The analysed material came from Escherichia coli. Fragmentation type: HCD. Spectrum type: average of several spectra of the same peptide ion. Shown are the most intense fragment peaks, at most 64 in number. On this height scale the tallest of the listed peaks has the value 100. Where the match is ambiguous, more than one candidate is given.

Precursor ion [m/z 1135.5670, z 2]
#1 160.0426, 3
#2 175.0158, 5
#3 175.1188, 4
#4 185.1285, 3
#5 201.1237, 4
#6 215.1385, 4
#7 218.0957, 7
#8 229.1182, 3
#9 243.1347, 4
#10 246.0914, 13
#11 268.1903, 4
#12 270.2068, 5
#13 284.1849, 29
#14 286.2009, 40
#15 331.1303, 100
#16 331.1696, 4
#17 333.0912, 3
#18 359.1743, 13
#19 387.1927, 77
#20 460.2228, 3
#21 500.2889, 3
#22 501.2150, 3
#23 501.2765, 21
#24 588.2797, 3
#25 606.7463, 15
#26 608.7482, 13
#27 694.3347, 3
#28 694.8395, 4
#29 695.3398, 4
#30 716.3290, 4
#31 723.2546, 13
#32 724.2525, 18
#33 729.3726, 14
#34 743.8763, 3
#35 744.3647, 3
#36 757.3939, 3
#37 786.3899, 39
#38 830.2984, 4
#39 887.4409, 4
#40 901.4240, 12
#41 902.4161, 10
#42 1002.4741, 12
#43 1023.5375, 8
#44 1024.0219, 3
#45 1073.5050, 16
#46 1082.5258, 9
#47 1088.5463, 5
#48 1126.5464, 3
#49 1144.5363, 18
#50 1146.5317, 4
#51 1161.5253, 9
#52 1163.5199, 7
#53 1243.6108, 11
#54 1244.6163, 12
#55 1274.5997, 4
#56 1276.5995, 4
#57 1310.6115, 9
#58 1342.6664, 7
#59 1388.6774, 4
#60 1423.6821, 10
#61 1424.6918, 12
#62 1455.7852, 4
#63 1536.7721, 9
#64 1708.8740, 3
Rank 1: GAAQMDGAILVVAATDGPMPQTR
Reliability: very strong
Modified residues: none; Monoisotopic mass: 2269.1195 Da; Residues the ladder does not order: G1-I9, P18-M19, P20-T22
Fragment matches:
175.1188 y1
387.1927 y3-NH3
501.2765 y4
729.3726 y6
786.3899 y7
901.4240 y8
902.4161 y8 M+1
1002.4741 y9
1073.5050 y10
1126.5464 p-H2O^2
1144.5363 y11
1243.6108 y12
1244.6163 y12 M+1
1342.6664 y13
1455.7852 y14